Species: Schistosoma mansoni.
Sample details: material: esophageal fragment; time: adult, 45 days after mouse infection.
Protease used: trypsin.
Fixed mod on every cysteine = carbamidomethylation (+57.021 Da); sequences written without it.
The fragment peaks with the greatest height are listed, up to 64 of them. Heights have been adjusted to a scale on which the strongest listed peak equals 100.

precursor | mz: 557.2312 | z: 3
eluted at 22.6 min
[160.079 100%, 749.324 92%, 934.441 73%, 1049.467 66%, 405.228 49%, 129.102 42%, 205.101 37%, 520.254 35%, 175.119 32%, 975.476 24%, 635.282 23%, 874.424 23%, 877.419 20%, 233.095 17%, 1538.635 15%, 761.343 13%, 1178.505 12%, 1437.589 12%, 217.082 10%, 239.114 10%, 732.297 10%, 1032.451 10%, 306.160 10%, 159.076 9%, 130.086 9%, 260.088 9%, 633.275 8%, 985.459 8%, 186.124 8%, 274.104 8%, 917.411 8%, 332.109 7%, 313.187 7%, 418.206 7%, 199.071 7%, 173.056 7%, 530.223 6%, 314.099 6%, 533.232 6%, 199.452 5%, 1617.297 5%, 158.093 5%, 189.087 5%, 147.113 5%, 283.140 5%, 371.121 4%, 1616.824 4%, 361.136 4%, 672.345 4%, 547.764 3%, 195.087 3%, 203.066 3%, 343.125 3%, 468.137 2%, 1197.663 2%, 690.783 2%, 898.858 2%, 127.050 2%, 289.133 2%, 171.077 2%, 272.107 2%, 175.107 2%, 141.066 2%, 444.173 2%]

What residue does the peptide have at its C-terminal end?
Arginine (R).

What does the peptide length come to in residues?
The peptide has 15 residues.

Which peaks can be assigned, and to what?
y1 = 175.119, y2 = 306.160, y3 = 405.228, y4 = 520.254, y5 = 635.282, y6 = 749.324, y7 = 877.419, y8 = 934.441, y9 = 1049.467, y10 = 1178.505, y11^2+ = 633.275, y12^2+ = 690.783, y13 = 1437.589, y14 = 1538.635, b2 = 233.095, y1-NH3 = 158.093, y2-NH3 = 289.133, y6-NH3 = 732.297, y8-NH3 = 917.411, b3-H2O = 272.107, a2 = 205.101, int(TG-H2O) = 141.066, int(TG) = 159.076, int(GD) = 173.056, int(GK) = 186.124, int(SE-CO) = 189.087, int(SE-H2O) = 199.071, int(DS) = 203.066, int(SE) = 217.082, int(GDS) = 260.088, int(TGD) = 274.104, int(DSE-H2O) = 314.099, int(DSE) = 332.109, int(TGDS) = 361.136, int(NDDV) = 444.173

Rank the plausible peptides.
MTGDSEDGKNDDVMR
Certainty: 99%